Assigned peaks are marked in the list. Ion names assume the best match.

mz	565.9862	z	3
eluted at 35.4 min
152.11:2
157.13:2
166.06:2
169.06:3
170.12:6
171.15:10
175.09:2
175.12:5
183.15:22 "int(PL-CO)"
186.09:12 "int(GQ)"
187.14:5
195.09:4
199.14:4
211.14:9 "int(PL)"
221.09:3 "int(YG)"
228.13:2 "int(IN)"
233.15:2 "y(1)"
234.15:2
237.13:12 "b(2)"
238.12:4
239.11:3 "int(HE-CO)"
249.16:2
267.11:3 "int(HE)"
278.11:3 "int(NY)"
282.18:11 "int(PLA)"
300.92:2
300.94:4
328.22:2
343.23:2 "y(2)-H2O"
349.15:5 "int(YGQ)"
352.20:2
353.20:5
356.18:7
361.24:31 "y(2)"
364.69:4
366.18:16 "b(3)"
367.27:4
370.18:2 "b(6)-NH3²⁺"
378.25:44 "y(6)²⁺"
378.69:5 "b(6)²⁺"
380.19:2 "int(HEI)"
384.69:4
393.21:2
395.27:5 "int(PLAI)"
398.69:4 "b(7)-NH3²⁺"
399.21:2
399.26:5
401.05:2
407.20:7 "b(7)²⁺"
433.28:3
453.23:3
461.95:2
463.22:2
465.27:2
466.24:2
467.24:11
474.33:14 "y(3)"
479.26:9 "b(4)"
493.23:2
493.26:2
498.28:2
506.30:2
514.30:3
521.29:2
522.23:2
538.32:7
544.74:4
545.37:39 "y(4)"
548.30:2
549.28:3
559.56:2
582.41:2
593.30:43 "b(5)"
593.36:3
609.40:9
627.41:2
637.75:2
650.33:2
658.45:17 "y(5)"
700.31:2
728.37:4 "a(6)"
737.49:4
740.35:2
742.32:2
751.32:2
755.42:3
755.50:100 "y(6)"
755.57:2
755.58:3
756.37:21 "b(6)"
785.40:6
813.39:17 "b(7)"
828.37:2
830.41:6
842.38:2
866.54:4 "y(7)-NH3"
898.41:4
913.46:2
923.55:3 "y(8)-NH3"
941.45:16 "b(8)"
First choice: VHEINYGQPLAIKK[+86.0368]
Estimated confidence: 0.85
Next best: VHEINYGQPLAIK[+86.0368]K (0.05)
Formula: C78H126N20O22
Precursor mass error: +0.7 ppm
Bond coverage: 12 of 13
Observed mass: 1694.937 Da
Order taken from the database: V1-H2

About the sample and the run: Recorded for this sample: organism: Botrytis cinerea; strain: B05.10; material: mycelium; genotype: wild type; medium: YEPD; extract: anti-lactyllysine enriched tryptic peptides. The protease used was trypsin. The instrument in this experiment was Q Exactive HF; ions were fragmented by HCD.